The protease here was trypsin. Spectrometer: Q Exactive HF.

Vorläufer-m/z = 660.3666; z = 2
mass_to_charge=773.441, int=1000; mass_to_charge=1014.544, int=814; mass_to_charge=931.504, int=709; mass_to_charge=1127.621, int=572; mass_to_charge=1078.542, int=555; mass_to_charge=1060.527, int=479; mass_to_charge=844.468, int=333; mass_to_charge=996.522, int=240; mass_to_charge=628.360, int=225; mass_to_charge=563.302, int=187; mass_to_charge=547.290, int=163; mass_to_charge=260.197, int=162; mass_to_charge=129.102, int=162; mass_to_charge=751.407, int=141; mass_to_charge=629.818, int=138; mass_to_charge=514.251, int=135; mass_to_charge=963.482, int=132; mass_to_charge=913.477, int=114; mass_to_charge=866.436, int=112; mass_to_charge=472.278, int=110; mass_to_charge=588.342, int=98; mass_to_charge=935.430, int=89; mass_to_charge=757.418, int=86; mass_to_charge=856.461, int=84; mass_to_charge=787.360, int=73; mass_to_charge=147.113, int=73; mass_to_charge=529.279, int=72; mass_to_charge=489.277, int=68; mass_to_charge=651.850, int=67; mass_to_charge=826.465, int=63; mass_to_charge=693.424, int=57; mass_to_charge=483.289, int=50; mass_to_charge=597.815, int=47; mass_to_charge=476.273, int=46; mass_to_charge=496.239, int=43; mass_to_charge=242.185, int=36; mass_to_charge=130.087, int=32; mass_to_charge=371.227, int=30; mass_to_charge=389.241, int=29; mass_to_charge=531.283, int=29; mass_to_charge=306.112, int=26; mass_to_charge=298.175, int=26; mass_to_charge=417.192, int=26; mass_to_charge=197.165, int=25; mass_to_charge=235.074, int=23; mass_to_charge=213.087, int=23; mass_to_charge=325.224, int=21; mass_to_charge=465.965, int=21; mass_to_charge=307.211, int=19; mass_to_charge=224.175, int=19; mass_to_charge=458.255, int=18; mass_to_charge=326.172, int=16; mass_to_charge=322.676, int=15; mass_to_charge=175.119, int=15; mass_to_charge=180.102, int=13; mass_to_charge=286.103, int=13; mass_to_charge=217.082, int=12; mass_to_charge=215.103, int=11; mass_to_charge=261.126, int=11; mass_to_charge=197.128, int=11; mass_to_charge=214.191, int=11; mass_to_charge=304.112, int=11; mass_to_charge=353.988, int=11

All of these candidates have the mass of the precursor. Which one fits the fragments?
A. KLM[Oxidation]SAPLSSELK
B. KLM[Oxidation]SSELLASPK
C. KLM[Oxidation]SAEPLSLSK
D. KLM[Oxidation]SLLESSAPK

Answer: A
Matched b and y ions per candidate: 14 for A, 5 for B, 7 for C and 5 for D.

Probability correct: 99%
Matched peaks: 773.441 is y7, 1014.544 is y10-CH4SO, 931.504 is b9, 1078.542 is y10, 1060.527 is b10, 844.468 is b8, 563.302 is y5, 547.290 is b5, 260.197 is y2, 129.102 is y1-H2O, 514.251 is int(PLSSE), 913.477 is b9-H2O, 757.418 is b7, 147.113 is y1, 529.279 is b5-H2O, 651.850 is prec-NH3 2+, 826.465 is b8-H2O, 483.289 is b5-CH4SO, 476.273 is y4, 242.185 is b2, 130.087 is y1-NH3, 371.227 is y3-H2O, 389.241 is y3, 306.112 is int(M[Oxidation]SA), 298.175 is int(PLS), 235.074 is int(M[Oxidation]S), 325.224 is b3-CH4SO, 224.175 is b2-H2O, 458.255 is y4-H2O, 322.676 is b6 2+, 286.103 is int(SSE-H2O), 217.082 is int(SE), 261.126 is int(LM[Oxidation]), 214.191 is a2, 304.112 is int(SSE)